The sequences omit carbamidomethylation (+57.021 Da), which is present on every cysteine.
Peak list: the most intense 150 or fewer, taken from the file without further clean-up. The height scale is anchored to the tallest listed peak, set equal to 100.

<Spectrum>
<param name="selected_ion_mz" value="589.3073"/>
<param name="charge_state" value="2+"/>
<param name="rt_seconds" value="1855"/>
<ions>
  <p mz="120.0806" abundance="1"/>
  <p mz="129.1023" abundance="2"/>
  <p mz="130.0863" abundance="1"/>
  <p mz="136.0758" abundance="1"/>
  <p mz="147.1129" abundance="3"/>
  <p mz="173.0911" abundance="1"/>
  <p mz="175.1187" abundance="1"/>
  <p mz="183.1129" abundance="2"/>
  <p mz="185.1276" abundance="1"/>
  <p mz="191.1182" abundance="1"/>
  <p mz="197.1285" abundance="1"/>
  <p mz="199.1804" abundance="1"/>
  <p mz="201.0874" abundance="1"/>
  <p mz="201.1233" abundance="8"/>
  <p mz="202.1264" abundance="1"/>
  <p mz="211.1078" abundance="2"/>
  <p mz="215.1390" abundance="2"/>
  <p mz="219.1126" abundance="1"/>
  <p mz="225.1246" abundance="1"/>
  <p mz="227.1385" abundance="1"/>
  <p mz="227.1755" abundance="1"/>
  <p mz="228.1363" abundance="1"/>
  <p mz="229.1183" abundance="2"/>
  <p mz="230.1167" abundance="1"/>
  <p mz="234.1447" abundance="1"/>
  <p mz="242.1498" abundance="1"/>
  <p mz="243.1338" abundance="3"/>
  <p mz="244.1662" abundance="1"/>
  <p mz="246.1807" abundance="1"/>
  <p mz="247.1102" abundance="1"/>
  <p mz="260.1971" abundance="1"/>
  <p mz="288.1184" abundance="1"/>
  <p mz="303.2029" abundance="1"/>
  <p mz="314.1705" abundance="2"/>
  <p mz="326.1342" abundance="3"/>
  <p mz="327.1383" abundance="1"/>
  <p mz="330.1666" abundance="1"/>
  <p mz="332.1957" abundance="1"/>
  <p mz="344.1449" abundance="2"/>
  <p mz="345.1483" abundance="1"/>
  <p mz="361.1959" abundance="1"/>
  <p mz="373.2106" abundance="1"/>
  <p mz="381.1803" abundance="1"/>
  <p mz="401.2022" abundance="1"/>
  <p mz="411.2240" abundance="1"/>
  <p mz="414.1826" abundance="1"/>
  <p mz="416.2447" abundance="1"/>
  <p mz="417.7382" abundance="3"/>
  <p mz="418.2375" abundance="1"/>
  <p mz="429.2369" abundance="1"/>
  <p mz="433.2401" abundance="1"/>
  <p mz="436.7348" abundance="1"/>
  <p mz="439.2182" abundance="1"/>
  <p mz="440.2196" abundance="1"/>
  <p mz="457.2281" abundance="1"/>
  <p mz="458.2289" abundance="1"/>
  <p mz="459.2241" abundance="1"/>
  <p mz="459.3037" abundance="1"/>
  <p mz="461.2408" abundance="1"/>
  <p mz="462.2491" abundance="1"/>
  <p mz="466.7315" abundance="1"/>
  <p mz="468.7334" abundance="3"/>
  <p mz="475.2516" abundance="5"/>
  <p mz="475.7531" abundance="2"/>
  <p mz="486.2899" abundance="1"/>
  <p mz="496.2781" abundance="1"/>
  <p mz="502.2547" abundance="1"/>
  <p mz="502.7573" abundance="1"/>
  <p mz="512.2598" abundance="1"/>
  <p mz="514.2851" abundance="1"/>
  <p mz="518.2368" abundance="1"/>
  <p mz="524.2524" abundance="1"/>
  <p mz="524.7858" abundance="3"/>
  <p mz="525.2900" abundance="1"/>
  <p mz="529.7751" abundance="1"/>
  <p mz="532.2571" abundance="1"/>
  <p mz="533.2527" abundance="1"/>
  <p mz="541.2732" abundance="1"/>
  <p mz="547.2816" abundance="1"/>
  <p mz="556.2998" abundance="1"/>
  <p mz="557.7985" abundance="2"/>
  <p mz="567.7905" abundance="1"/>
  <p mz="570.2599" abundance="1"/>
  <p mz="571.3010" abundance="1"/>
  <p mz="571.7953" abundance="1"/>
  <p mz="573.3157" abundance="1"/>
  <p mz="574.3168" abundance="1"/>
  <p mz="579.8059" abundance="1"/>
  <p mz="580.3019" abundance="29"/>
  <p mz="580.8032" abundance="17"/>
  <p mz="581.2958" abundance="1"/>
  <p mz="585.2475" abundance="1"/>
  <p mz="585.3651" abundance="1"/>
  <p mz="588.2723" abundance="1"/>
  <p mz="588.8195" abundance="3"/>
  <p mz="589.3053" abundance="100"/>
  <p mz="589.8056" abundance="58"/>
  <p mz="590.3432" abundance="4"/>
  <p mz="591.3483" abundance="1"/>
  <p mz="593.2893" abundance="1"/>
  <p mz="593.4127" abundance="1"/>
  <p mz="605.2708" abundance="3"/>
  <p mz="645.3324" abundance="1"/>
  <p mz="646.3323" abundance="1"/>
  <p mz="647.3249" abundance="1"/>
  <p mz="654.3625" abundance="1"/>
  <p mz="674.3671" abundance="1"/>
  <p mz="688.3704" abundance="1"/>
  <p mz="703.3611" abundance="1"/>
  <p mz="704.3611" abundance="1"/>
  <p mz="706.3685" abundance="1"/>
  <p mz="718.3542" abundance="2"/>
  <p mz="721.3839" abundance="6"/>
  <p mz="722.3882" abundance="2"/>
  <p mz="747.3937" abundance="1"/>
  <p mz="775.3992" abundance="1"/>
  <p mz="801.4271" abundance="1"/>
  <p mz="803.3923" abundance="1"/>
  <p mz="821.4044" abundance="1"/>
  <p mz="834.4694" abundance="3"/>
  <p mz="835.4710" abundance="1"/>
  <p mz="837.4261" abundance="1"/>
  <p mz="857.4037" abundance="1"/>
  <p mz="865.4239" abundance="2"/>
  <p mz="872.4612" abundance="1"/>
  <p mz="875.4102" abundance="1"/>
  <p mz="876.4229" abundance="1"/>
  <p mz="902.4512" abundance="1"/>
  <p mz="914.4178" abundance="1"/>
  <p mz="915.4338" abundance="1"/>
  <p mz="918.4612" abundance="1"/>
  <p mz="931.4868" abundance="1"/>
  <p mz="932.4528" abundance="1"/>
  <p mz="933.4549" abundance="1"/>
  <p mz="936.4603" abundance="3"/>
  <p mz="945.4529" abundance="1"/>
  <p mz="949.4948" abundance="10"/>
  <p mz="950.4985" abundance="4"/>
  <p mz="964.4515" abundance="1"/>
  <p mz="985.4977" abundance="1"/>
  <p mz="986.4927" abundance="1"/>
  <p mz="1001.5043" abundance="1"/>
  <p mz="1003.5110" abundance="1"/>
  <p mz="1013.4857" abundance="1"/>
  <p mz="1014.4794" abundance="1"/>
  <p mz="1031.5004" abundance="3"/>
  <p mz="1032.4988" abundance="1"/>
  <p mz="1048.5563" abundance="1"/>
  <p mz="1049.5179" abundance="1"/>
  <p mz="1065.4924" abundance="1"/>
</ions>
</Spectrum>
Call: EVDLMMRGVK (very high)
PTMs: none
Formula: C49H88N14O15S2
Calculated mass: 1176.5995 Da
Error: +0.5 ppm
Bond coverage: 8 of 9
Observed mass: 1176.600 Da
Matched peaks: y1-H2O at 129.1023, y1-NH3 at 130.0863, y1 at 147.1129, a2 at 201.1233, a2 13C at 202.1264, b2-H2O at 211.1078, b2 at 229.1183, y2 at 246.1807, y3 at 303.2029, b3-H2O at 326.1342, b3-H2O 13C at 327.1383, b3 at 344.1449, b3 13C at 345.1483, y6²⁺ at 361.1959, y7²⁺ at 417.7382, y7²⁺ 13C at 418.2375, a4 at 429.2369, b4-H2O at 439.2182, b4-H2O 13C at 440.2196, b4 at 457.2281, b4 13C at 458.2289, VDLM internal at 459.2241, y4 at 459.3037, y8²⁺ at 475.2516, y8²⁺ 13C at 475.7531, y9²⁺ at 524.7858, y9²⁺ 13C at 525.2900, b5-H2O at 570.2599, y5-NH3 at 573.3157, parent-H2O²⁺ at 580.3019, parent-H2O²⁺ 13C at 580.8032, parent²⁺ at 589.3053, parent²⁺ 13C at 589.8056, y6-NH3 at 704.3611, y6 at 721.3839, y6 13C at 722.3882, y7 at 834.4694, y7 13C at 835.4710, b7-H2O at 857.4037, b7 at 875.4102, b8-H2O at 914.4178, y8-H2O at 931.4868, y8 at 949.4948, y8 13C at 950.4985, a9 at 1003.5110, b9-H2O at 1013.4857, b9 at 1031.5004, b9 13C at 1032.4988, y9 at 1048.5563

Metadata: Experimental condition: run type: standard. The fragmentation method was HCD. Origin: chemical peptide synthesis.